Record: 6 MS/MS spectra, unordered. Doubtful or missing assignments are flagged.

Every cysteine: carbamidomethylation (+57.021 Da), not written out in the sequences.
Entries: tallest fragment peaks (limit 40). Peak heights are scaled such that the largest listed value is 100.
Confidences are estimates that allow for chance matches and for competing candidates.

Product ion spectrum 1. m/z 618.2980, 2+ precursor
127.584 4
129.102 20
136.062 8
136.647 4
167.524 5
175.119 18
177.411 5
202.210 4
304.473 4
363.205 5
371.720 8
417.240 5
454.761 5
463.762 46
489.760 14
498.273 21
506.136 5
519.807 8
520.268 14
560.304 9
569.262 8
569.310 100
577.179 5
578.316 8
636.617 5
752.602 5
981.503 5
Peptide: unassigned

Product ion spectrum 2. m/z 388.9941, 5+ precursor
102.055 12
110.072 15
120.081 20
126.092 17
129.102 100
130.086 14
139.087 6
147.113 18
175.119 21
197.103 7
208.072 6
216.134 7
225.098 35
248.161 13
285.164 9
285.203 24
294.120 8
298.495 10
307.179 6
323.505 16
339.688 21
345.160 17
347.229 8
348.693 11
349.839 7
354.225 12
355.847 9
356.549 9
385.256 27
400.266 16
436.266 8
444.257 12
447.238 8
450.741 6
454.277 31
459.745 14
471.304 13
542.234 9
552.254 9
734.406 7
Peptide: unidentified

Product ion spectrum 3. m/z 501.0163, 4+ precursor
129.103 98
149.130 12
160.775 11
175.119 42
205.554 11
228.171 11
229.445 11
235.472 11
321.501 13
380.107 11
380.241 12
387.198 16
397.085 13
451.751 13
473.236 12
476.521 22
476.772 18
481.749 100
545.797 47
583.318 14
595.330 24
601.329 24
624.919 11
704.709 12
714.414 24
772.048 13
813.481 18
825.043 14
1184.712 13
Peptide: no peptide assigned

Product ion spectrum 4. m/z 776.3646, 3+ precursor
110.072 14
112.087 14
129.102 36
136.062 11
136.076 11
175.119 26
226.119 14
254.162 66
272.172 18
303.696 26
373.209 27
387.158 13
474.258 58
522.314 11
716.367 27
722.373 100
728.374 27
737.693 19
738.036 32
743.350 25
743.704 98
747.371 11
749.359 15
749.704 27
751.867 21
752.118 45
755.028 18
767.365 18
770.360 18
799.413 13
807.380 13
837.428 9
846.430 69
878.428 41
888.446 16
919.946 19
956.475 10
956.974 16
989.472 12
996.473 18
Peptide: not identified

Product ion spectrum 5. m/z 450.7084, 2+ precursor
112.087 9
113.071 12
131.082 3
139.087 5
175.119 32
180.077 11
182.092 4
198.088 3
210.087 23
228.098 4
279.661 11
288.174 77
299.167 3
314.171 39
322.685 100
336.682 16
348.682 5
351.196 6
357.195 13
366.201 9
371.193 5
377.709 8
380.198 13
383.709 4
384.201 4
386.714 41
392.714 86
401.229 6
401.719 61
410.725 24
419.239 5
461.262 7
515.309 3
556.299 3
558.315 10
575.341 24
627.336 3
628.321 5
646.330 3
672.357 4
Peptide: ASS[Phospho]RPFR
Est. probability: 70%
Other possibilities: ASS[Phospho]PFRR [20%]
Interpreted peaks (top candidate): imm. R-NH3 at 112.087, a2 at 131.082, y1 at 175.119, b3-H3PO4 at 228.098, y4-NH3++ at 279.661, y4++ at 288.174, y5-H3PO4++ at 322.685, y6-H3PO4++ at 366.201, b4-H3PO4 at 384.201, y3-H2O at 401.229, p-H3PO4++ at 401.719, y3 at 419.239, y4-NH3 at 558.315, y4 at 575.341, b6-H3PO4 at 628.321

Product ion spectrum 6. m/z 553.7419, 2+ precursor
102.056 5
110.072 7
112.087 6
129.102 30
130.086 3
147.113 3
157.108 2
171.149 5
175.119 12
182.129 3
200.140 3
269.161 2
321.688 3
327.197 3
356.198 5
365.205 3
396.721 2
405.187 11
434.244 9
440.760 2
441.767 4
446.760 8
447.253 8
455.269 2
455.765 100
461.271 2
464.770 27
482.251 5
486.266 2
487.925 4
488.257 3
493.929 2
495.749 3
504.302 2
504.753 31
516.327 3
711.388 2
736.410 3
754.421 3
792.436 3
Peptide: unidentified

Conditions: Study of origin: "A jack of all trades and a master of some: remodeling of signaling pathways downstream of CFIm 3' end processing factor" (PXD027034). The sample is from Homo sapiens. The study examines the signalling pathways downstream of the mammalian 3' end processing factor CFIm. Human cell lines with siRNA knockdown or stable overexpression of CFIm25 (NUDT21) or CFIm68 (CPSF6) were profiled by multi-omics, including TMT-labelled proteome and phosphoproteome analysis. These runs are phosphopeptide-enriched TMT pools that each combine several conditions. Source instrument: Q Exactive HF.